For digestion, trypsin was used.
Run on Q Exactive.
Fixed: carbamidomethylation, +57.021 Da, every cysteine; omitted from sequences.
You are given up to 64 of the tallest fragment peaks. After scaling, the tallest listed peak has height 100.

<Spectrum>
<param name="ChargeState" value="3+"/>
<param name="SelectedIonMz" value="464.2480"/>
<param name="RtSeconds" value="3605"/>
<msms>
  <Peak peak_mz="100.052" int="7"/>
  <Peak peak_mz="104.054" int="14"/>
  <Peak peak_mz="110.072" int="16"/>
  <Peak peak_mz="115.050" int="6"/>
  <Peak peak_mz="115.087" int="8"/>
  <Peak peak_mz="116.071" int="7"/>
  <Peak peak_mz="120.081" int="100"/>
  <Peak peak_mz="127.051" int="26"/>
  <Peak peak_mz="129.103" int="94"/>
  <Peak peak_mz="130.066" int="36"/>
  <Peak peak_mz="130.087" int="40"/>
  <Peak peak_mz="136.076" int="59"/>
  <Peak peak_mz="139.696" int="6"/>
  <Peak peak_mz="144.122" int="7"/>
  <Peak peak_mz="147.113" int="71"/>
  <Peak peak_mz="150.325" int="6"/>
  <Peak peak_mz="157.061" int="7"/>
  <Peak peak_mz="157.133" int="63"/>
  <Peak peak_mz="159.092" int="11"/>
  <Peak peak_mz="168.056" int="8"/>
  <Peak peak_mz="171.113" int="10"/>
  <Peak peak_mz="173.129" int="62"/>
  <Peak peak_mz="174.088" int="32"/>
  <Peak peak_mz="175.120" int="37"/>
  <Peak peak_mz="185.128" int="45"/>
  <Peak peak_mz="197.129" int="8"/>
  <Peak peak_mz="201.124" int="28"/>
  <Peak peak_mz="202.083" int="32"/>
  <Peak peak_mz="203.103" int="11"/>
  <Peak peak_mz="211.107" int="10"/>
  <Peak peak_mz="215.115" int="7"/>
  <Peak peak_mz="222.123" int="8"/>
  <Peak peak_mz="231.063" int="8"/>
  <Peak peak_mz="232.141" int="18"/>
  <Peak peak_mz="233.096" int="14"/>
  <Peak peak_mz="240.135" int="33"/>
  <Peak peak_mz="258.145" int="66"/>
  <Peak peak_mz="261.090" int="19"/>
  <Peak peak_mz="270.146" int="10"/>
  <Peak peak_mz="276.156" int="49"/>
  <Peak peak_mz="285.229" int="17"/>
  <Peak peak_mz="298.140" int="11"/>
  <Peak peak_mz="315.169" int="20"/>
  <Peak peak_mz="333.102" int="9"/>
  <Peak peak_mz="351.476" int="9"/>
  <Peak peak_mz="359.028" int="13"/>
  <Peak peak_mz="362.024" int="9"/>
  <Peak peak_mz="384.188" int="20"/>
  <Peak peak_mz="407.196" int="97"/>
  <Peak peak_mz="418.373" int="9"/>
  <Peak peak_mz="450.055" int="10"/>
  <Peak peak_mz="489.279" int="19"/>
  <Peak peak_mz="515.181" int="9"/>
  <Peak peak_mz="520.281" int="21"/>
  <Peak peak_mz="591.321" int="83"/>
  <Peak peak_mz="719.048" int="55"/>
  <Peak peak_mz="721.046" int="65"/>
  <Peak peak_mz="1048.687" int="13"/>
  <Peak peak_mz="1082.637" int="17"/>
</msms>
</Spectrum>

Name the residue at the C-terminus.
Lysine, written K.

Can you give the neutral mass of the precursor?
1389.722 Da, the result of (m/z minus 1.00728) times 3.

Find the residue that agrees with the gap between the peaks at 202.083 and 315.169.
The gap amounts to 113.086; the matching residue is leucine or isoleucine (L/I) at residue mass 113.084.

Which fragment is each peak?
m/z 147.113: y1 +K
m/z 276.156: y2 +E
m/z 407.196: y3 +M
m/z 520.281: y4 +I
m/z 591.321: y5 +A
m/z 202.083: b2 +NS
m/z 315.169: b3 +L
m/z 129.103: y1-H2O
m/z 130.087: y1-NH3
m/z 258.145: y2-H2O
m/z 298.140: b3-NH3
m/z 384.188: b4-H2O
m/z 174.088: a2
m/z 104.054: imm. M

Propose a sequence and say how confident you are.
- NSLSLDGIAIMEK, probability 99%

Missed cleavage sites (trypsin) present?
No site was missed.